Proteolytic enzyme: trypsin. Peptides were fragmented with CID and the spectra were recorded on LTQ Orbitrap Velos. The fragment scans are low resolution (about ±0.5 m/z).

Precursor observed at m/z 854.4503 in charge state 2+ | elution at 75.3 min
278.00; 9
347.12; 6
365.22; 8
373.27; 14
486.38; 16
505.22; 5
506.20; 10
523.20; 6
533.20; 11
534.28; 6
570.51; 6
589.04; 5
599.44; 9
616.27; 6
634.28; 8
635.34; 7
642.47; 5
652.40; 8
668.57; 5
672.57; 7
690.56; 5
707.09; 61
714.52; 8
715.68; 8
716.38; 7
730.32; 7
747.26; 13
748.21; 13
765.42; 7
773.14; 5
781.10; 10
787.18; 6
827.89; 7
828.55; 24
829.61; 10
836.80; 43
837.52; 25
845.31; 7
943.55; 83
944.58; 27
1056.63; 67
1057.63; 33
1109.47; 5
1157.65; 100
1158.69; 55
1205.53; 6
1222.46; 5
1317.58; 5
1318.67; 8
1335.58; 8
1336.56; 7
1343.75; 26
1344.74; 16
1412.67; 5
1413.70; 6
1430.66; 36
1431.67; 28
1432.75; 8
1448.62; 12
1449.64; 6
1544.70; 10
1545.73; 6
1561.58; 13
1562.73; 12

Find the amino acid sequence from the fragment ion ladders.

Precursor m/z 854.4503, charge 2+, neutral mass 1706.886 Da.

y fragments, read from the C-terminus, starting with one water and one proton (19.018):
y ion 373.27: +354.25 = a gap, left open
y ion 486.38: +113.11 = L/I
y ion 599.44: +113.06 = L/I
y ion 714.52: +115.08 = D
y ion 828.55: +114.03 = N
y ion 943.55: +115.00 = D
y ion 1056.63: +113.08 = L/I
y ion 1157.65: +101.02 = T
y ion 1343.75: +186.10 = W
Subtracting the last y ion from MH+: 364.14 = a gap, left open

Starting from a proton (1.007), the b series reads from the N-terminus:
b2 278.00: +276.99 = a gap (could be N + Y, in either order)
b3 365.22: +87.22 = S
b5 652.40: +287.18 = a gap (could be M + R, or T + W, in either order)
b6 765.42: +113.02 = L/I
b ion 1109.47: +344.05 = a gap, left open
b ion 1222.46: +112.99 = L/I
b ion 1335.58: +113.12 = L/I
b ion 1448.62: +113.04 = L/I
Spacing between the final b ion and MH+ minus water: 241.26 = a gap (could be K/Q + L/I, in either order)

Partial sequence: [276.99 Da]SWTLDNDLLL[241.26 Da]. L is written for L/I.

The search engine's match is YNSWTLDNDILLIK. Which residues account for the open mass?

Gap 276.99 -> YN (277.106)
Gap 241.26 -> IK (241.179)
Calculated mass 1706.888 Da; observed 1706.886 Da.

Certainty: 0.99
Explained peaks:
ion	m/z
b2	278.00
b3-H2O	347.12
b3	365.22
y3	373.27
y4	486.38
a4	523.20
b4-H2O	533.20
y5	599.44
b5-H2O	634.28
b5	652.40
y11(2+)	672.57
y12-H2O(2+)	707.09
y6	714.52
b6-H2O	747.26
b6	765.42
y13(2+)	773.14
y7	828.55
y7 isotope	829.61
y8	943.55
y8 isotope	944.58
y9	1056.63
y9 isotope	1057.63
b9	1109.47
y10	1157.65
y10 isotope	1158.69
b10-NH3	1205.53
b10	1222.46
b11-H2O	1317.58
b11-NH3	1318.67
b11	1335.58
b11 isotope	1336.56
y11	1343.75
y11 isotope	1344.74
y12-H2O	1412.67
y12-NH3	1413.70
y12 or b12-H2O	1430.66
b12	1448.62
b12 isotope	1449.64
b13-NH3 or y13	1544.70